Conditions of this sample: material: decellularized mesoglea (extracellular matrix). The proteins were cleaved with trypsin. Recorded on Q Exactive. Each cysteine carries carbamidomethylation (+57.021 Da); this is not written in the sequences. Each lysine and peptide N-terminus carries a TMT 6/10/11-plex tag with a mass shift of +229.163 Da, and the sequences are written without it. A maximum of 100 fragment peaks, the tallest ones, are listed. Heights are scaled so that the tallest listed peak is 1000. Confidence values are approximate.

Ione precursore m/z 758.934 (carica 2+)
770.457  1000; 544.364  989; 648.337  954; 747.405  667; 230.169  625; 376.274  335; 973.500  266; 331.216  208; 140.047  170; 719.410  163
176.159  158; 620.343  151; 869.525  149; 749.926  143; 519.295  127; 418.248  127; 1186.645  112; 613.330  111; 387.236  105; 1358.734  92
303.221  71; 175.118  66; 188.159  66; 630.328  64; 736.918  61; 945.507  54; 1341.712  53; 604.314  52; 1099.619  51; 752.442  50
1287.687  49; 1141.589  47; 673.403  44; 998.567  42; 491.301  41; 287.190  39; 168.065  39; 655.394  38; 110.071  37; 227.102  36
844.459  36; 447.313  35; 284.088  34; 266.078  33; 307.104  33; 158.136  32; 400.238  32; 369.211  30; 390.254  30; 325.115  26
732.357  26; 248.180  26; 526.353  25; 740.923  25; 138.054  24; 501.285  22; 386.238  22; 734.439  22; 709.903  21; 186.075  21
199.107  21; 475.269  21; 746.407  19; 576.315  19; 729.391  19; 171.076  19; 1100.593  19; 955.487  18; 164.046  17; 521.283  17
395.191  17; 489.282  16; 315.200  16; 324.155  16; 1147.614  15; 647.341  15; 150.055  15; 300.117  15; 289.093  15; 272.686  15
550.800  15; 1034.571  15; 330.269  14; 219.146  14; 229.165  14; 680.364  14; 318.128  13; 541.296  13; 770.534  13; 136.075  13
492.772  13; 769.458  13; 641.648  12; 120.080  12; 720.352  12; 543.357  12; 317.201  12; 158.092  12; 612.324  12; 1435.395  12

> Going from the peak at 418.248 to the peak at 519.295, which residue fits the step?
Subtraction gives 101.047, which matches the residue mass of threonine (T) (101.048).

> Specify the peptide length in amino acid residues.
Number of residues: 10.

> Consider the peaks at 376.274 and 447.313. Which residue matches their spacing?
The two peaks differ by 71.039; this matches alanine (A), residue mass 71.037.

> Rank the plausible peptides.
TSTEVPEPAK
Chance of being right: 0.99

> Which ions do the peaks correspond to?
199.107 int PE-CO; 227.102 int PE; 230.169 tag ion; 300.117 int STE-H2O; 303.221 a1; 318.128 int STE; 324.155 int PEP; 331.216 b1; 376.274 y1; 390.254 a2; 395.191 int PEPA; 400.238 b2-H2O; 418.248 b2; 447.313 y2; 491.301 a3; 501.285 b3-H2O; 519.295 b3; 526.353 y3-H2O; 544.364 y3; 620.343 a4; 630.328 b4-H2O; 648.337 b4; 655.394 y4-H2O; 673.403 y4; 719.410 a5; 729.391 b5-H2O; 747.405 b5; 749.926 precursor-H2O²⁺; 752.442 y5-H2O; 770.457 y5; 844.459 b6; 869.525 y6; 945.507 a7; 955.487 b7-H2O; 973.500 b7; 998.567 y7; 1099.619 y8; 1141.589 b9; 1186.645 y9